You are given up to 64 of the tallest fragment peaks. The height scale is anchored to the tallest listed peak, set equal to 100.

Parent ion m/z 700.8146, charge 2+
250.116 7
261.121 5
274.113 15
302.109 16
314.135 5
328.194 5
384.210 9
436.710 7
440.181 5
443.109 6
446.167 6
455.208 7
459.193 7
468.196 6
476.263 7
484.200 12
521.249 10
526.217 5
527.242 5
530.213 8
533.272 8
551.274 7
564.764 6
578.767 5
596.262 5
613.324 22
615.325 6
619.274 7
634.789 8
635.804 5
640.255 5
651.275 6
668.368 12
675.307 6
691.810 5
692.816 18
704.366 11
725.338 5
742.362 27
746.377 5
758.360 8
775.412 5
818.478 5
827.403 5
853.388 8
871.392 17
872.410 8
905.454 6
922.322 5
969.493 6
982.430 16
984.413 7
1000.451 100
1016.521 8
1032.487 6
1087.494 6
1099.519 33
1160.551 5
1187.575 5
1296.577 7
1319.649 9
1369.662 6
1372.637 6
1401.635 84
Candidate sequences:
1) DWVEEEHGLMR (99%)
Modifications: none | Theoretical neutral mass: 1399.6190 Da | Share of listed intensity explained: 38% | Bonds covered: 6 of 10 | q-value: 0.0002 | Protein: WD repeat-containing protein 64 (Wdr64, Q9D565) | Location: 543-553 | Organism: Mus musculus
Fragment assignments: 302.109 (b2), 476.263 (y4), 613.324 (y5), 634.789 (y10-NH3 2+), 691.810 (prec-H2O 2+), 725.338 (y6-NH3), 742.362 (y6), 853.388 (y7-H2O), 871.392 (y7), 982.430 (y8-H2O), 1000.451 (y8), 1099.519 (y9)

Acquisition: Biological source: Mus musculus. Experimental condition: material: sperm from caudal epididymis; time: 8 weeks old; multiplexed genotypes: Tmem232 knockout and wild type. Digestion was done with trypsin. For these measurements the instrument was timsTOF Pro. Fragment peaks have been charge-reduced to 1+ wherever their charge could be determined.